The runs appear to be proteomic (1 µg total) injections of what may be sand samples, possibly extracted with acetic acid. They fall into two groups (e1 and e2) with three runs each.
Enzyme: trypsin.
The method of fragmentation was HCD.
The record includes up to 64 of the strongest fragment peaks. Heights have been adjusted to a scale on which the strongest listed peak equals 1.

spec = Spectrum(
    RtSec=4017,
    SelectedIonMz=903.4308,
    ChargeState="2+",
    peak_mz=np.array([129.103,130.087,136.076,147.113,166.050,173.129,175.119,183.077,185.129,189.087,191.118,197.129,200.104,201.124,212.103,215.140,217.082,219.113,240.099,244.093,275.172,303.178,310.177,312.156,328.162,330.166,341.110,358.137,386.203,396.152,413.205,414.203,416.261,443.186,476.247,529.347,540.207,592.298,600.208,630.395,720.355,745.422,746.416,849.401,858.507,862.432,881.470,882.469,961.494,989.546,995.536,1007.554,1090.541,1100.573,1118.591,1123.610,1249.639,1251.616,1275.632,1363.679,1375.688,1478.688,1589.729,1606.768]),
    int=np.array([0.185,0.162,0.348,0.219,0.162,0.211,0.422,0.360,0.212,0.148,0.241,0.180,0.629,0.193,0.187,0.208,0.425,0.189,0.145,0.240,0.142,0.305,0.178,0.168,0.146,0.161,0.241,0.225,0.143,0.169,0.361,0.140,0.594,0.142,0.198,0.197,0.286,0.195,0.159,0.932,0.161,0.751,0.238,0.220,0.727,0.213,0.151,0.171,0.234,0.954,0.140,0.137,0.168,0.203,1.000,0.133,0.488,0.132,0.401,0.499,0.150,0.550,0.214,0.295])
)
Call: AQQDNMEMLDTILQR (very strong)
PTMs: none
Share of listed intensity explained: 57%
Bond coverage: 13 of 14
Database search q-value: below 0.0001
Neutral mass: 1804.847 Da
Order not shown by the fragments: A1-Q2
Fragment matches:
* 1118.591 = y9
* 989.546 = y8
* 630.395 = y5
* 745.422 = y6
* 858.507 = y7
* 200.104 = b2
* 416.261 = y3
* 1478.688 = y12
* 1363.679 = y11
* 1249.639 = y10
* 175.119 = y1
* 183.077 = b2-NH3
* 303.178 = y2
* 1606.768 = y13
* 540.207 = b5-NH3
* 244.093 = internal-QD
* 358.137 = internal-QDN
* 1589.729 = y13-NH3
* 215.140 = internal-TI
* 1100.573 = y9-H2O
* 529.347 = y4
* 197.129 = internal-TI-H2O
* 328.162 = b3
* 443.186 = b4
Apparently also in the isolation window: SEITVNAQLEQSTEQK/2 at m/z 902.95, with y1 147.113, b2 217.082, y2 275.172, b3 330.166, y5 592.298, y6 720.355, y7 849.401, y9 1090.541